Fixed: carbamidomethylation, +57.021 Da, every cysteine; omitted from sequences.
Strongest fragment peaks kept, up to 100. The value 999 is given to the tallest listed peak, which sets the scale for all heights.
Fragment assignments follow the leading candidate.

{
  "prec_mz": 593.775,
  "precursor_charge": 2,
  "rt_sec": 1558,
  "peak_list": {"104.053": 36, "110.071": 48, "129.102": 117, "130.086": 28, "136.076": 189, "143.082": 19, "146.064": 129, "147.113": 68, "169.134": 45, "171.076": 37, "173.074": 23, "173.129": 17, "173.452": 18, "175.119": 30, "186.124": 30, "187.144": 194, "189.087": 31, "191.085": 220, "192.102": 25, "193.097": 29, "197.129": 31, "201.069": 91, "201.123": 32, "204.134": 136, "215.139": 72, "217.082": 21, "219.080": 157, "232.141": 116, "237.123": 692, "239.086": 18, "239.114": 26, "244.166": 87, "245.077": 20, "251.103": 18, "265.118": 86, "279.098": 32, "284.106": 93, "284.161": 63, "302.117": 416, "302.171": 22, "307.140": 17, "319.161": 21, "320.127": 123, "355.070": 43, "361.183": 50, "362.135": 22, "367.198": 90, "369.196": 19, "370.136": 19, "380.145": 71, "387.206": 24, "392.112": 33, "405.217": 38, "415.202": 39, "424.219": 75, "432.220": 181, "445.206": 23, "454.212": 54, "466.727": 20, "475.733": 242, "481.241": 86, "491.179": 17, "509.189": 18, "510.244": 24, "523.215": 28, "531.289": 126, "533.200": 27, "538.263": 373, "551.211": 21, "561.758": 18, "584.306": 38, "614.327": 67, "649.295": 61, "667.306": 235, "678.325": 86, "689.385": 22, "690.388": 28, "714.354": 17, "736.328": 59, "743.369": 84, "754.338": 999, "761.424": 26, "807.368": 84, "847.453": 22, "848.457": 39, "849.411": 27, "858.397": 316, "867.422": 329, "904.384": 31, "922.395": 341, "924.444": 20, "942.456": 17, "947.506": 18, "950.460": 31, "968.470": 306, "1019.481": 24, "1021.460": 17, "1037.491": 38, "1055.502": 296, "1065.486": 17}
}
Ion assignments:
| m/z | ion |
|---|---|
| 147.113 | y1 +K |
| 204.134 | y2 +G |
| 367.198 | y3 +Y |
| 424.219 | y4 +G |
| 481.241 | y5 +G |
| 538.263 | y6 +G |
| 667.306 | y7 +E |
| 754.338 | y8 +S |
| 867.422 | y9 +L |
| 968.470 | y10 +T |
| 1055.502 | y11 +S |
| 219.080 | b2 +MS |
| 320.127 | b3 +T |
| 129.102 | y1-H2O |
| 130.086 | y1-NH3 |
| 186.124 | y2-H2O |
| 736.328 | y8-H2O |
| 849.411 | y9-H2O |
| 950.460 | y10-H2O |
| 475.733 | y10-H2O²⁺ |
| 1037.491 | y11-H2O |
| 201.069 | b2-H2O |
| 302.117 | b3-H2O |
| 415.202 | b4-H2O |
| 191.085 | a2 |
| 171.076 | int(ST-H2O) |
| 173.129 | int(LS-CO) |
| 187.144 | int(TL-CO) |
| 189.087 | int(ST) |
| 197.129 | int(TL-H2O) |
| 201.123 | int(LS) |
| 215.139 | int(TL) |
| 217.082 | int(SE) |
| 284.161 | int(STL-H2O) |
| 302.171 | int(STL) |
| 104.053 | Imm-M |
| 136.076 | Imm-Y |
Rank 1: MSTLSEGGGYGK
Probability correct: 0.99
Mods: none; Monoisotopic mass: 1185.5336 Da; Explained intensity: 58%; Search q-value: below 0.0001; Protein: Flavinylation-associated cytochrome domain-containing protein (SMUL_0391, A0AA86DX70); Position in protein: 202-213; Species: Sulfurospirillum multivorans; Measured neutral mass: 1185.535 Da
Probably co-isolated: TYDEM[+15.9949]VAEGR (2+), giving y1 175.119, y2 232.141, b2 265.118, y3 361.183, b3 380.145, y4 432.220, b4 509.189, y5 531.289, y6 678.325, y7 807.368, y8 922.395

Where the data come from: Species in the dataset: Sulfurospirillum multivorans and Sulfurospirillum cavolei NBRC 109482. The sample: material: cells; extract: crude extract, short SDS gel cleanup. Peptides were generated by digestion with trypsin. Instrument: Orbitrap Fusion, HCD.